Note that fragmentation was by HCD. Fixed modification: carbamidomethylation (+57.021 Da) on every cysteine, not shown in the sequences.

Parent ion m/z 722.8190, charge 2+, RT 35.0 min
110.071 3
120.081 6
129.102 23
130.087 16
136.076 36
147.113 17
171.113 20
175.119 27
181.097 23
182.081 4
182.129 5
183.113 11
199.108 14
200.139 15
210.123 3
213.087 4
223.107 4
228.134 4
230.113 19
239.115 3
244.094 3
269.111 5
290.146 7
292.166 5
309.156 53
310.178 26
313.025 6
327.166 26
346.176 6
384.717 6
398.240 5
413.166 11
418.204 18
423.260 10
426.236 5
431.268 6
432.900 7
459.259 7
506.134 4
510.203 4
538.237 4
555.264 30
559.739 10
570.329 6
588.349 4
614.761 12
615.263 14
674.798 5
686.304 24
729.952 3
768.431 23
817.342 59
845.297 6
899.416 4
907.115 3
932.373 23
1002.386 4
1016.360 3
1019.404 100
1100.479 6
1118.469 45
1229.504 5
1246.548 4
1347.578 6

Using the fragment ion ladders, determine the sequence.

In neutral form, the 2+ precursor at m/z 722.8190 has a mass of 1443.623 Da.

Take water plus a proton (19.018) as the start and read the y series from the C-terminus:
y1 175.119: +156.101 = R
y2 290.146: +115.027 = D
y3 418.204: +128.058 = Q
y4 555.264: +137.060 = H
y5 686.304: +131.040 = M
y6 817.342: +131.038 = M
y7 932.373: +115.031 = D
y8 1019.404: +87.031 = S
y9 1118.469: +99.065 = V
y11 1347.578: +229.109 = a gap that may be Q + T (this step gives no order)
Difference between MH+ and the last y ion: 97.05 = P

b ions, from the N-terminus, starting at a proton (1.007):
b2 199.108: +198.101 = a gap that may be P + T (this step gives no order)
b3 327.166: +128.058 = Q
b4 426.236: +99.070 = V

Across the two ladders, b 199.108 to the complement of y 1347.578: 101.05 = T

The matched peptide reads PTQVSDMMHQDR and has a calculated mass of 1443.623 Da.

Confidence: 0.99
Fragment ions:
110.07,imm(H)
171.11,a2
175.12,y1
181.10,b2-H2O
199.11,b2
200.14,internal-QV-CO
228.13,internal-QV
230.11,internal-TQ
244.09,internal-QD
290.15,y2
309.16,b3-H2O
327.17,b3
398.24,a4
418.20,y3
426.24,b4
510.20,y8++
538.24,y4-NH3
555.26,y4
559.74,y9++
614.76,y10-H2O++
615.26,y10-H2O++ M+1
686.30,y5
817.34,y6
932.37,y7
1002.39,y8-NH3
1019.40,y8
1118.47,y9
1229.50,y10-NH3
1347.58,y11